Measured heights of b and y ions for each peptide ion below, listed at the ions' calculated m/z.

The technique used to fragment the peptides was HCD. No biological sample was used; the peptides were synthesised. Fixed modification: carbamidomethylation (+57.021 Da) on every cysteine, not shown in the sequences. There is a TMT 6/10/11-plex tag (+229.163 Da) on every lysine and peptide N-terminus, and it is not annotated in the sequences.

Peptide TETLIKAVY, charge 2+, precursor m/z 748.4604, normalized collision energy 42
182.081, 2 "y1"; 331.218, 21 "b1"; 460.260, 47 "b2"; 561.308, 82 "b3";
572.871, 41 "b6++"; 608.389, 22 "b7++"; 657.924, 8 "b8++"; 674.392, 100 "b4";
709.445, 33 "y4"; 787.476, 60 "b5"; 822.529, 12 "y5"; 935.613, 6 "y6";
1036.660, 6 "y7"; 1165.703, 3 "y8"

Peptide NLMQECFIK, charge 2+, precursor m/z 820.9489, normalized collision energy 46
344.213, 100 "b1"; 376.276, 28 "y1"; 457.297, 48 "b2"; 489.360, 10 "y2";
588.338, 26 "b3"; 636.428, 4 "y3"; 716.396, 14 "b4"; 796.459, 3 "y4";
845.439, 8 "b5"; 925.501, 1 "y5"; 1005.469, 3 "b6"

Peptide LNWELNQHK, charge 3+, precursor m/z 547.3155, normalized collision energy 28
257.171, 42 "y2++"; 321.200, 12 "y3++"; 343.254, 7 "b1"; 376.276, 86 "y1";
378.222, 33 "y4++"; 434.764, 28 "y5++"; 457.297, 21 "b2"; 513.335, 100 "y2";
632.835, 8 "b8++"; 641.393, 17 "y3"; 643.377, 33 "b3"; 649.346, 3 "y8++";
755.436, 18 "y4"; 772.419, 81 "b4"; 868.520, 6 "y5"; 885.503, 37 "b5";
999.546, 20 "b6"; 1127.605, 14 "b7"

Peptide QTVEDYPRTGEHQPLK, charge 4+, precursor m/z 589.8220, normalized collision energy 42
245.184, 1 "y2++"; 293.710, 19 "y3++"; 358.229, 23 "b1"; 376.276, 100 "y1";
459.276, 19 "b2"; 489.360, 48 "y2"; 548.272, 4 "b12+++"; 558.345, 9 "b3";
586.413, 84 "y3"; 590.958, 3 "b13+++"; 609.819, 3 "b8++"; 660.343, 1 "b9++";
687.387, 6 "b4"; 688.854, 5 "b10++"; 753.375, 58 "b11++"; 802.414, 36 "b5";
821.905, 14 "b12++"; 885.934, 2 "b13++"; 965.478, 5 "b6"

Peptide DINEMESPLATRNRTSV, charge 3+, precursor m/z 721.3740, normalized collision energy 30
205.118, 7 "y2"; 345.197, 33 "b1"; 458.281, 15 "b2"; 557.820, 11 "y10++";
572.324, 19 "b3"; 576.310, 7 "y5"; 601.336, 100 "y11++"; 665.857, 4 "y12++";
701.367, 89 "b4"; 731.378, 33 "y13++"; 793.906, 7 "b12++"; 795.899, 4 "y14++";
832.407, 26 "b5"; 852.920, 11 "y15++"; 909.462, 26 "y16++"; 961.450, 37 "b6";
1048.482, 19 "b7"

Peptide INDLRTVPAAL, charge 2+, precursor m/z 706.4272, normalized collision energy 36
132.102, 4 "y1"; 203.139, 7 "y2"; 274.176, 2 "y3"; 343.254, 20 "b1";
371.229, 27 "y4"; 421.258, 14 "b5++"; 457.297, 5 "b2"; 470.297, 3 "y5";
471.782, 10 "b6++"; 521.316, 12 "b7++"; 569.843, 5 "b8++"; 571.345, 2 "y6";
572.324, 100 "b3"; 605.361, 16 "b9++"; 640.880, 17 "b10++"; 685.408, 11 "b4";
727.446, 11 "y7"; 840.530, 74 "y8"; 955.557, 2 "y9"; 1041.625, 5 "b7";
1069.600, 13 "y10"

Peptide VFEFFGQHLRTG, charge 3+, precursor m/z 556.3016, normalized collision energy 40
177.087, 3 "y2"; 292.169, 16 "y5++"; 329.239, 34 "b1"; 333.188, 15 "y3";
384.709, 3 "y7++"; 446.272, 34 "y4"; 458.243, 1 "y8++"; 476.307, 37 "b2";
583.331, 34 "y5"; 605.350, 100 "b3"; 711.390, 8 "y6"; 752.418, 39 "b4";
768.411, 32 "y7"; 899.486, 5 "b5"; 915.480, 8 "y8"; 956.508, 5 "b6";
1062.548, 1 "y9"; 1084.567, 2 "b7"

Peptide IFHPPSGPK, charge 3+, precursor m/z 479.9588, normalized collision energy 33
237.168, 3 "y2++"; 314.194, 10 "b3++"; 343.254, 9 "b1"; 357.721, 23 "y5++";
362.721, 2 "b4++"; 376.276, 4 "y1"; 406.247, 100 "y6++"; 454.763, 2 "b6++";
473.328, 7 "y2"; 483.274, 1 "b7++"; 490.323, 27 "b2"; 530.350, 10 "y3";
617.382, 14 "y4"; 627.382, 43 "b3"; 714.435, 19 "y5"; 811.488, 3 "y6"

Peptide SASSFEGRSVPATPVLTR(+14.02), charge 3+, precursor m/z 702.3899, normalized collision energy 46
189.135, 100 "y1"; 290.182, 8 "y2"; 300.197, 2 "y5++"; 317.202, 26 "b1";
386.240, 2 "y7++"; 388.239, 19 "b2"; 403.266, 6 "y3"; 475.271, 27 "b3";
502.335, 4 "y4"; 526.272, 14 "b8++"; 562.303, 44 "b4"; 569.788, 11 "b9++";
599.388, 22 "y5"; 619.322, 17 "b10++"; 634.378, 7 "y12++"; 667.849, 6 "b11++";
700.435, 6 "y6"; 703.367, 17 "b12++"; 709.372, 21 "b5"; 753.891, 12 "b13++";
771.472, 5 "y7"; 802.418, 2 "b14++"; 838.414, 18 "b6"; 851.952, 2 "b15++";
868.525, 30 "y8"; 895.436, 8 "b7"; 967.594, 3 "y9"; 1054.625, 6 "y10"